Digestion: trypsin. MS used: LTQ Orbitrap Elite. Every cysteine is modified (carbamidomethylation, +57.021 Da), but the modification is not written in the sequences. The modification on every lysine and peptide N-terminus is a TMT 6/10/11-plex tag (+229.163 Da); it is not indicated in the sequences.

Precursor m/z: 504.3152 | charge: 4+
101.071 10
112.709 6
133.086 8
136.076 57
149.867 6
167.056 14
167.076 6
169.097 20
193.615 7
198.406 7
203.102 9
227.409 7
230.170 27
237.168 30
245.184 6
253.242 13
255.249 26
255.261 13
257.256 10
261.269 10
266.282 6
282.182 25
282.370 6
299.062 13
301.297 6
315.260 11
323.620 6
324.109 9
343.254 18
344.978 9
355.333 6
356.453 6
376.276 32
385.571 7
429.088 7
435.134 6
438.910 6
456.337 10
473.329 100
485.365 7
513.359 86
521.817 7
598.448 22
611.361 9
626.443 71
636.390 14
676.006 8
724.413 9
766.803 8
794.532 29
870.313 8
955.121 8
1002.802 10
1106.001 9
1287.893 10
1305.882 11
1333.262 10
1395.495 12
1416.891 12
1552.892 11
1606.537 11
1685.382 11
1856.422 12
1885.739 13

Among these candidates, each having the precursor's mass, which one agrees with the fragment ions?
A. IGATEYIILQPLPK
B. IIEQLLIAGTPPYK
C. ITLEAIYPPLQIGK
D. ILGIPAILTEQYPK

Candidate D. Matches (b and y ions) = 4 for A, 4 for B, 2 for C and 9 for D.

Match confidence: 0.99
Labelled peaks: 101.071 imm(Q) | 136.076 imm(Y) | 169.097 internal PA | 230.170 tag ion | 237.168 y2^2 | 282.182 internal IPA | 315.260 a1 | 343.254 b1 | 376.276 y1 | 456.337 b2 | 473.329 y2 | 485.365 a3 | 513.359 b3 | 598.448 a4 | 626.443 b4 | 636.390 y3 | 794.532 b6